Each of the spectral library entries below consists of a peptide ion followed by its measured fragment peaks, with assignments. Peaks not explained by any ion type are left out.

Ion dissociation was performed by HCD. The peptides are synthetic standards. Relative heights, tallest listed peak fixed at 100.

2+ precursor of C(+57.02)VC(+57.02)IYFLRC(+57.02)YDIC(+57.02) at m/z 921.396
133.043 7 a_1
179.048 62 y_1
232.112 26 a_2
260.107 24 b_2
274.122 3 y_2-18
292.133 37 y_2
407.160 17 y_3
420.136 41 b_3
437.184 3 int C(+57.02)IY
439.126 4 int C(+57.02)YD
505.226 6 a_4
533.221 27 b_4
552.212 4 y_4-18
570.219 3 y_4
595.231 4 int RC(+57.02)YD
646.286 5 y_9-18^2
668.294 4 a_5
696.285 14 b_5
718.317 4 b_10^2
730.255 7 y_5
767.325 5 b_11-17^2
775.832 100 b_11^2
782.837 4 y_11-18^2
791.844 7 y_11^2
832.376 36 b_12^2
843.356 8 b_6
886.354 36 y_6
956.429 13 b_7
999.438 22 y_7
1112.543 21 b_8
1146.509 37 y_8
1272.571 7 b_9
1291.559 8 y_9-18
1309.570 56 y_9
1422.655 16 y_10
1435.633 23 b_10
1550.662 38 b_11
1582.696 26 y_11
1663.743 33 b_12
Estimated confidence: very high, 99%